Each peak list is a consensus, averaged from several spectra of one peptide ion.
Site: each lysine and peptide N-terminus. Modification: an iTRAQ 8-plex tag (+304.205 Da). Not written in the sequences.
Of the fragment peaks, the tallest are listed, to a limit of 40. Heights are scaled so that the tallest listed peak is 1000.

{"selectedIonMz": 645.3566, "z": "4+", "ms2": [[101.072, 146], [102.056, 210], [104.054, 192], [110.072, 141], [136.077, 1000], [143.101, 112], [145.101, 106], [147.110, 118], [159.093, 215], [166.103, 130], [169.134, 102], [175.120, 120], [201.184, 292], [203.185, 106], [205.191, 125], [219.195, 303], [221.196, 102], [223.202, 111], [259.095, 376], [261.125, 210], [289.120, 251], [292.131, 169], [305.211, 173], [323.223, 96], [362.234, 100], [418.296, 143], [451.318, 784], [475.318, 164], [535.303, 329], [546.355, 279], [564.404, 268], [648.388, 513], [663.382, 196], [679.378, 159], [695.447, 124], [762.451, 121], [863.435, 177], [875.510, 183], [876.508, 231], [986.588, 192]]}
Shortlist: {"TELPIGAYQVSGEYAMIK": "90%"}
Modifications: only the fixed ones | Calculated monoisotopic mass: 2577.3974 Da | Intensity explained: 46% | Bond coverage: 6 of 17 | Protein: Delta-aminolevulinic acid dehydratase (hemB, P0ACB2) | Location: 263-280 | Protein's organism: Escherichia coli
Fragment matches:
y1: 451.318
y2: 564.404
y3: 695.447
b2: 535.303
b3: 648.388
b7: 986.588
int GAY: 292.131
Imm-Q: 101.072
Imm-E: 102.056
Imm-M: 104.054
Imm-Y: 136.077
intact tag: 305.211

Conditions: Sample species: Escherichia coli. Fragmentation by HCD.